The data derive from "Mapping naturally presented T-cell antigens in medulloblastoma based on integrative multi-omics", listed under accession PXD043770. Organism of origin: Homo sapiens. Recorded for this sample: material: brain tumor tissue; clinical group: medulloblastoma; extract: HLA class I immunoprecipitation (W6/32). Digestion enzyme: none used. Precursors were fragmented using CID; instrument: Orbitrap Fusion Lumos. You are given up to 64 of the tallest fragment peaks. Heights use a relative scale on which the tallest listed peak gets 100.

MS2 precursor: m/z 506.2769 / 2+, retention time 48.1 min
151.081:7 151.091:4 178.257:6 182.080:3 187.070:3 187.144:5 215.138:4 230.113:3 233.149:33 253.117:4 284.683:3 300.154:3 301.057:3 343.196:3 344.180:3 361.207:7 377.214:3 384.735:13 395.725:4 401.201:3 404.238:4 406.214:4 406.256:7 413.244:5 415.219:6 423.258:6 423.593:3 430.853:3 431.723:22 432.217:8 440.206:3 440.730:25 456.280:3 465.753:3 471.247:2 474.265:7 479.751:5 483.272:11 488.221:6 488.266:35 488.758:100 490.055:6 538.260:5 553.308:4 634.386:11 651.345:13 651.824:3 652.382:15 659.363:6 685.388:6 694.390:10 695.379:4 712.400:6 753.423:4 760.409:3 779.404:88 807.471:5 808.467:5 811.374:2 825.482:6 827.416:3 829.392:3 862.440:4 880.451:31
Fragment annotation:
  233.149 y2 +TI
  361.207 y3 +Q
  712.400 y6 +THL
  825.482 y7 +I
  413.244 y7 2+
  187.070 b2 +GE
  300.154 b3 +I
  401.201 b4 +T
  538.260 b5 +H
  651.345 b6 +L
  779.404 b7 +Q
  880.451 b8 +T
  440.730 b8 2+
  215.138 y2-H2O
  343.196 y3-H2O
  344.180 y3-NH3
  456.280 y4-H2O
  694.390 y6-H2O
  807.471 y7-H2O
  404.238 y7-H2O 2+
  862.440 b8-H2O
  431.723 b8-H2O 2+
  432.217 b8-NH3 2+
  230.113 int(QT)
  808.467 y7-H2O M+1
Best hit: GEITHLQTI
Confidence in the match: 99%
Mods: none
Calculated mass: 1010.5397 Da
Error: -0.4 ppm
Explained intensity: 48%
Cleavages seen: 7 of 8
Source protein: Protein MTSS 1 (MTSS1, O43312)
Protein positions: 214-222
Precursor neutral mass: 1010.539 Da
Order taken from the database: G1-E2